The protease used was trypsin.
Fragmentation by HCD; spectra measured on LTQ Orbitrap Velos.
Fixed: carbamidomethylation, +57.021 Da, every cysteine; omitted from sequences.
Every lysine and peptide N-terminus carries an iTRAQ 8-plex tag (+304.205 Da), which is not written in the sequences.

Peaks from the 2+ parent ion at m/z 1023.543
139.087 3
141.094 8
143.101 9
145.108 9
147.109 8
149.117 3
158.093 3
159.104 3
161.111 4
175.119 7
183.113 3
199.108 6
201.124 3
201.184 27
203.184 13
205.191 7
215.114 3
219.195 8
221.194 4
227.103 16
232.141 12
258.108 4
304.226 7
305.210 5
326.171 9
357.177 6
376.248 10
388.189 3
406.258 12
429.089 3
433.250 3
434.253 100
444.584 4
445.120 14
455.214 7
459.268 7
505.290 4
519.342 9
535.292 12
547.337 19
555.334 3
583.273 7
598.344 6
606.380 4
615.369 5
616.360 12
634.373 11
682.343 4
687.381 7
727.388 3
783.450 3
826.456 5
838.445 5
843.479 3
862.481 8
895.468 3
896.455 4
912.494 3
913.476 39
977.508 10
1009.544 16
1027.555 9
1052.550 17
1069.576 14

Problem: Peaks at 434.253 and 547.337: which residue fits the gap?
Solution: The match is leucine or isoleucine (L/I): gap 113.084, residue mass 113.084.

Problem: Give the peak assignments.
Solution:
158.093: y1-NH3
175.119: y1
183.113: LS-H2O internal
199.108: PE-CO internal
201.124: LS internal
215.114: y2-NH3
227.103: PE internal
232.141: y2
258.108: EQ internal
305.210: whole tag
326.171: PEV internal
357.177: VEQ internal
406.258: a1
434.253: b1
455.214: PEVE internal
519.342: a2
535.292: y9++
547.337: b2
583.273: PEVEQ internal
598.344: y5-NH3
606.380: a3
615.369: y5
616.360: b3-H2O
634.373: b3
682.343: PEVEQV internal
727.388: y6-NH3
826.456: y7-NH3
843.479: y7
862.481: b5
977.508: b6
1052.550: y9-NH3
1069.576: y9

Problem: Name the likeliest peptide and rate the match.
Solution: ELSLDDPEVEQVRGR
Estimated confidence: near certain, 99%

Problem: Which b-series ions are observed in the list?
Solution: b1, b2, b3, b5 and b6.

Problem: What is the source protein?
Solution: Alanyl-tRNA editing protein Aarsd1 (Aarsd1, Q5XI97, Rattus norvegicus), residues 172 to 186.

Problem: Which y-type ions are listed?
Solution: y1, y2, y5, y7 and y9.